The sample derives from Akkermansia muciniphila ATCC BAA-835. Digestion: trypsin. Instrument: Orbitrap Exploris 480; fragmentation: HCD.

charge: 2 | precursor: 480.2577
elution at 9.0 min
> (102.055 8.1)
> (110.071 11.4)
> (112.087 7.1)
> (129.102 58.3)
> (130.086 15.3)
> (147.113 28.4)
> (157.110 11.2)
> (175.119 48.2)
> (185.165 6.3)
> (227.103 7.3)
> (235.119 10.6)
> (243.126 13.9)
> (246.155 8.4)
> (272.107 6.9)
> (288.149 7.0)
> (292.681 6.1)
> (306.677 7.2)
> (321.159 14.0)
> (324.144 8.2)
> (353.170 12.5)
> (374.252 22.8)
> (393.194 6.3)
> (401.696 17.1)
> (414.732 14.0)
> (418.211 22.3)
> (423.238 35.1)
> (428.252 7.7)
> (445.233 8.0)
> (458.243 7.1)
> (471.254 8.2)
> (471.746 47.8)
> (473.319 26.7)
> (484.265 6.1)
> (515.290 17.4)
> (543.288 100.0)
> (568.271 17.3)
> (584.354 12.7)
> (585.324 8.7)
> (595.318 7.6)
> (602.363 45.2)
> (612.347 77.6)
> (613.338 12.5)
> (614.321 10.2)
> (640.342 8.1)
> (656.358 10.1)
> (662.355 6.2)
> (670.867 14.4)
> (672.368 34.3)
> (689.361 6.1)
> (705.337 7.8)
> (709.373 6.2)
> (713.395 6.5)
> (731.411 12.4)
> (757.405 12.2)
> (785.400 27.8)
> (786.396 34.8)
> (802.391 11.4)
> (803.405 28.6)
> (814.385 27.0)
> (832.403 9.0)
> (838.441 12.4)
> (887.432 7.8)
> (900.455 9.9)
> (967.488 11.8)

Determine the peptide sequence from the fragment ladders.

Since the precursor at m/z 480.2577 has charge 2+, its neutral mass is 958.501 Da.

The y series goes from the C-terminus, and its starting value is water plus a proton (19.018):
y1 175.119: +156.101 = R
y 672.368: +497.249 = residues not identified by this step
y 803.405: +131.037 = M
MH+ - last y ion: 156.10 = R

b ladder, read from the N-terminal end, beginning with a proton (1.007):
b2 288.149: +287.142 = a gap that could be M + R, or T + W
b4 484.265: +196.116 = a gap that could be P + V
b5 585.324: +101.059 = T
b6 656.358: +71.034 = A
b7 785.400: +129.042 = E
The gap from the last b ion to the whole peptide (MH+, less water) is 156.10, which corresponds to R

So far the sequence reads RM[gap 196.116]TAER, with masses in place of the unread parts.

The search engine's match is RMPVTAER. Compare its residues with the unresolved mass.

196.116: PV, 196.121 by calculation
The peptide's calculated mass is 958.502 Da.

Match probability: 0.99
Ion assignments: imm E 102.055, imm R-NH3 112.087, y1-H2O 157.110, y1 175.119, b2 288.149, y4-H2O 458.243, precursor-H2O^2+ 471.254, precursor-NH3^2+ 471.746, b4 484.265, b5 585.324, b6 656.358, y6 672.368, a7 757.405, b7 785.400, y7 803.405